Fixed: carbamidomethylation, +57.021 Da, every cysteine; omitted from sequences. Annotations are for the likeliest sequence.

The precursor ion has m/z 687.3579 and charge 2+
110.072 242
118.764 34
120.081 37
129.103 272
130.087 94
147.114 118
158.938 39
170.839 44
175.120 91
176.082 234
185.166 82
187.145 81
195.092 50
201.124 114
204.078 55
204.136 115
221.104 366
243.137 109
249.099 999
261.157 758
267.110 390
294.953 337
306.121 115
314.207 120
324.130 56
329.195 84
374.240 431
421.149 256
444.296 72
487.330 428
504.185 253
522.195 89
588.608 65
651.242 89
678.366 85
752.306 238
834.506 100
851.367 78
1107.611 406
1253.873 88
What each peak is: 147.11 y1 +K, 204.14 y2 +G, 261.16 y3 +G, 374.24 y4 +L, 487.33 y5 +L, 834.51 y8 +FTV, 1107.61 y11 +GDT, 267.11 b2 +Q(deam)H, 324.13 b3 +G, 129.10 y1-H2O, 130.09 y1-NH3, 249.10 b2-H2O, 306.12 b3-H2O, 421.15 b4-H2O, 522.20 b5-H2O, 201.12 TV internal, 314.21 TVL internal, 110.07 Imm-H, 120.08 Imm-F
Rank 1: Q(deam)HGDTFTVLLGGK - almost certain
Mods: deamidation on Q1
Cleavages seen: 8 of 12
Residues whose order the peaks leave open: Q1-H2, D4-T5, F6-V8

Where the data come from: Material from Homo sapiens was analysed. The proteins were cleaved with trypsin. Fragmentation mode: HCD.